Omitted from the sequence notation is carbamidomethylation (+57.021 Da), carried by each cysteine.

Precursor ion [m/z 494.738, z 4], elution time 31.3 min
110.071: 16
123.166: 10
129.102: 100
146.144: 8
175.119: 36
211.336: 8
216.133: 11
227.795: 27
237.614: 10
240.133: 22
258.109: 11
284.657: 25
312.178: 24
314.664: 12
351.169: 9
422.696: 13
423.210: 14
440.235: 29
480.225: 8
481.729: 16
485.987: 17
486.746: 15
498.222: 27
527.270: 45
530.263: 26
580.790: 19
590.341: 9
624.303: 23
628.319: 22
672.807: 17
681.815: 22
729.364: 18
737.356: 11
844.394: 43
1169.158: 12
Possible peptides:
  QKEEVDSTSKDTTSQHR (confidence 0.99)
PTMs: none
Chemical formula: C78H130N26O34
Calculated monoisotopic mass: 1974.9243 Da
Cleavages seen: 11 of 16
Measured neutral mass: 1974.923 Da
Order taken from the database: Q1-V5, D6-S7
Labelled peaks: {"immonium H": 110.071, "y1": 175.119, "int(SK)": 216.133, "b2-NH3": 240.133, "y2": 312.178, "y5(2+)": 314.664, "y7(2+)": 422.696, "y3-NH3": 423.210, "y3": 440.235, "y8(2+)": 486.746, "b4-NH3": 498.222, "y4": 527.270, "y9(2+)": 530.263, "y10(2+)": 580.790, "b11(2+)": 624.303, "y5": 628.319, "y12-H2O(2+)": 672.807, "y12(2+)": 681.815, "y6": 729.364, "y7": 844.394}

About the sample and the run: Organism(s): Mus musculus. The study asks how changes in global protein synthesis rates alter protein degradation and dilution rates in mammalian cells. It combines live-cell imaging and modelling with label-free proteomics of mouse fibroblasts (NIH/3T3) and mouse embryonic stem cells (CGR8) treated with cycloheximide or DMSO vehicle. The protease used was trypsin. MS instrument: Orbitrap Exploris 480 | fragmentation: HCD.